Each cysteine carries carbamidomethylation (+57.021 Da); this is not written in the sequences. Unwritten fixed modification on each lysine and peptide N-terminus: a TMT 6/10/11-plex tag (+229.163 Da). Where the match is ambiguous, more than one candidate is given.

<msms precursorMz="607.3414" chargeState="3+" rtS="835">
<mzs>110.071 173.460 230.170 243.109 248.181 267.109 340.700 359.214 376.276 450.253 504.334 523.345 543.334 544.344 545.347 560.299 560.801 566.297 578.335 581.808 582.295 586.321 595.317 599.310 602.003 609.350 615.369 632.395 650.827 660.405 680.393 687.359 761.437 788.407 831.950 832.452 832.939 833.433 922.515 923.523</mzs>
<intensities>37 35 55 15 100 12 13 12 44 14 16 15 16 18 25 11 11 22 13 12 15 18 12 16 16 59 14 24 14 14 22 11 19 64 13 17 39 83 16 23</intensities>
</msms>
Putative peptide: LAEHIEHEQQK
Certainty: confident
Formula: C74[13C]8H132N20[15N]2O24
Backbone bonds with an ion: 7 of 10
Measured neutral mass: 1819.002 Da
Residues whose order the peaks leave open: L1-E3, I5-E6
Peak identities:
110.071  imm. H
230.170  tag ion
340.700  b4++
376.276  y1
504.334  y2
543.334  b3
615.369  y3-NH3
632.395  y3
680.393  b4
761.437  y4
922.515  b6

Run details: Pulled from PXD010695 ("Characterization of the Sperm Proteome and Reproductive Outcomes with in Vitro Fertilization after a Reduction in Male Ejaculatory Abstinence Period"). The sample comes from Homo sapiens. Sperm proteins digested with trypsin; label-free LC-MS/MS proteomics and analysis of lysine modifications (trimethyl, butyryl, propionyl, malonyl). Experimental condition: material: sperm from semen; clinical group: normal. Cleaved with trypsin. Note that the data were acquired on Orbitrap Fusion with HCD fragmentation.